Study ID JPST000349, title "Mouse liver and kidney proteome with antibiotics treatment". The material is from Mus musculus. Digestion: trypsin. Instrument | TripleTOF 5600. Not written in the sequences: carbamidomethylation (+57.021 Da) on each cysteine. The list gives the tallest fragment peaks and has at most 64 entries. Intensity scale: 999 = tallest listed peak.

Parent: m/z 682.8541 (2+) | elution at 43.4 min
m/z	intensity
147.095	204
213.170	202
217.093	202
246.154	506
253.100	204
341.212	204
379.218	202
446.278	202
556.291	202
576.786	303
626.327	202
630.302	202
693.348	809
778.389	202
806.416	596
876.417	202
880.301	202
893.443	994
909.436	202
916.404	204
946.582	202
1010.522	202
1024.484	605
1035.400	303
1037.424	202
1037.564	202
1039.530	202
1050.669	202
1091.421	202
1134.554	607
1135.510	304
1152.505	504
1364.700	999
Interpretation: LVQMSICSSLAR, 99%
Elemental formula: C56H101N17O18S2; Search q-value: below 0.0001; From protein: 3'(2'),5'-bisphosphate nucleotidase 1 (Bpnt1, Q9Z0S1); Residues: 53-64; Organism: Mus musculus
Assigned peaks:
246.154  y2+
341.212  b3+
446.278  y4+
576.786  y10++
693.348  y6+
806.416  y7+
876.417  y8-NH3+
893.443  y8+
1024.484  y9+
1134.554  y10-H2O+
1135.510  y10-NH3+
1364.700  p+